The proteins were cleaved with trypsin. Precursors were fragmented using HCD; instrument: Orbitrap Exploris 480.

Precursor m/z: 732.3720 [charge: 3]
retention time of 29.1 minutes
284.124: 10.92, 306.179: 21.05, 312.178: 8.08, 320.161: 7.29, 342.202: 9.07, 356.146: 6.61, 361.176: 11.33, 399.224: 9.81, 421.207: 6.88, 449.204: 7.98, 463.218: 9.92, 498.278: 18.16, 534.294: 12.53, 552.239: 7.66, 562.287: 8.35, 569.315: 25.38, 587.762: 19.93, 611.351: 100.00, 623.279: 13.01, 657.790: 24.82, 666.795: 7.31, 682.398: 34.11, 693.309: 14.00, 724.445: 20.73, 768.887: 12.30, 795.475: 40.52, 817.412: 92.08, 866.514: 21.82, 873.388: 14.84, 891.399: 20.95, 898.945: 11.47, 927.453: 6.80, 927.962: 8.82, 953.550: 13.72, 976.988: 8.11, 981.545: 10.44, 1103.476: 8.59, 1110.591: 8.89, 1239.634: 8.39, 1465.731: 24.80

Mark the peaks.
312.178 -> y2; 498.278 -> y4; 569.315 -> y5; 682.398 -> y6; 866.514 -> y8; 981.545 -> y9; 1110.591 -> y10; 1239.634 -> y11; 1465.731 -> y13; 768.887 -> y14++; 817.412 -> y15++; 898.945 -> y16++; 927.453 -> y17++; 976.988 -> y18++; 342.202 -> b3; 399.224 -> b4; 562.287 -> b5; 534.294 -> a5; 320.161 -> int VGY; 356.146 -> int PEE; 449.204 -> int EVGY; 927.962 -> y17++ M+1

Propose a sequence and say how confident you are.
IEVGYPAPEEEDAILASVHR (high, 99%)
Probably mixed in: FVHFDSSAPDAASAALPPELR (3+, m/z 733.36): 611.351 -> y5; 795.475 -> y7; 891.399 -> b8; 1103.476 -> b10